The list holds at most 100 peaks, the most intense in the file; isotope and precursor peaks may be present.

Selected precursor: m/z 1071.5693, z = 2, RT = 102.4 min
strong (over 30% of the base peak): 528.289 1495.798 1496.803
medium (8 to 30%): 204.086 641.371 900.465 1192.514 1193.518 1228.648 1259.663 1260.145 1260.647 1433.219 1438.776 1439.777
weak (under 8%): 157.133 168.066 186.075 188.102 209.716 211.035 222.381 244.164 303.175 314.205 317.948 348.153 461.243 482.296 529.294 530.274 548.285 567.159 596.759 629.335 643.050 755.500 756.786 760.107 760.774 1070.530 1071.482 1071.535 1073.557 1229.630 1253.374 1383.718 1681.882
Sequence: SLLM[Oxidation]SVGPIQSLQMLPQQR (near certain)
PTMs: oxidation on M4 | Molecular formula: C92H160N26O28S2 | Explained intensity: 58% | Protein match: RNA-binding protein 33 (RBM33, Q96EV2) | Protein positions: 1116-1134 | Taxon: Homo sapiens | Observed mass: 2141.124 Da | Residues the ladder does not order: S1-L3, P8-I9, Q10-L12, Q13-M14, P16-Q17, Q18-R19
Peak annotations: 528.289 -> y4, 1495.798 -> y13, 1496.803 -> y13 iso1, 1438.776 -> y12, 1439.777 -> y12 iso1, 641.371 -> y5, 900.465 -> y7, 1228.648 -> y10, 629.335 -> b6-18, 529.294 -> y4 iso1, 1681.882 -> y15, 314.205 -> b3, 303.175 -> y2, 530.274 -> b5-18, 461.243 -> b4, 548.285 -> b5

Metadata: The sample analysed here came from Homo sapiens. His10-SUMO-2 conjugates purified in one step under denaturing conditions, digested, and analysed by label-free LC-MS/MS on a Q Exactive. Experimental condition: strain: U2OS; extract: His10-SUMO-2 conjugate purification (denaturing). Proteins were proteolysed with trypsin. Fragmentation = HCD.